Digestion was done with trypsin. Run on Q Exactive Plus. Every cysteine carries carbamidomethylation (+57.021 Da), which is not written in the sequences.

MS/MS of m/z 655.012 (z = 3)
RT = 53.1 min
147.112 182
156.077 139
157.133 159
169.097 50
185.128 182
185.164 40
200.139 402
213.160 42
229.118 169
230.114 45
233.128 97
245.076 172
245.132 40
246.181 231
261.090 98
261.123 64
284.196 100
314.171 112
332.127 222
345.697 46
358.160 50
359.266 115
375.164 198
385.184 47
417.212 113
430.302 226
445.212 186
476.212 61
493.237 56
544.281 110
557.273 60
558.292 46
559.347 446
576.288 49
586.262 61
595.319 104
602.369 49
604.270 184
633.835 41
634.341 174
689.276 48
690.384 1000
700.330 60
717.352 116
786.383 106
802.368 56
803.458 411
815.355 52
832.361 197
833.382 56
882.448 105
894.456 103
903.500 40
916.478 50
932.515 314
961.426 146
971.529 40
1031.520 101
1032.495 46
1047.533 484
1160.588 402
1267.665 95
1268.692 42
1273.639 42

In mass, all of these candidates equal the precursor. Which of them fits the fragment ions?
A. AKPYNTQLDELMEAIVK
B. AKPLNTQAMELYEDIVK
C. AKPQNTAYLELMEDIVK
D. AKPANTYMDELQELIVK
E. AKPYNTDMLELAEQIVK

Option A, AKPYNTQLDELMEAIVK.

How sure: almost certain
Fragment annotation: 690.384 -> y6, 1047.533 -> y9, 559.347 -> y5, 803.458 -> y7, 200.139 -> b2, 932.515 -> y8, 246.181 -> y2, 430.302 -> y4, 332.127 -> int(MEA), 375.164 -> int(PYN), 445.212 -> int(LMEA), 604.270 -> int(PYNTQ), 185.128 -> int(AI), 147.112 -> y1, 245.076 -> int(DE), 229.118 -> int(LD), 157.133 -> int(AI-CO), 717.352 -> int(PYNTQL), 359.266 -> y3, 314.171 -> int(EAI), 786.383 -> b7-NH3, 882.448 -> y15^2, 1031.520 -> b9, 284.196 -> int(AIV), 261.090 -> int(ME), 233.128 -> int(PY-CO), 261.123 -> int(PY), 476.212 -> int(PYNT), 557.273 -> b5-NH3, 358.160 -> int(LDE), 916.478 -> b8, 345.697 -> y6^2, 230.114 -> int(TQ), 1273.639 -> b11, 213.160 -> int(IV), 245.132 -> int(LM), 185.164 -> int(IV-CO)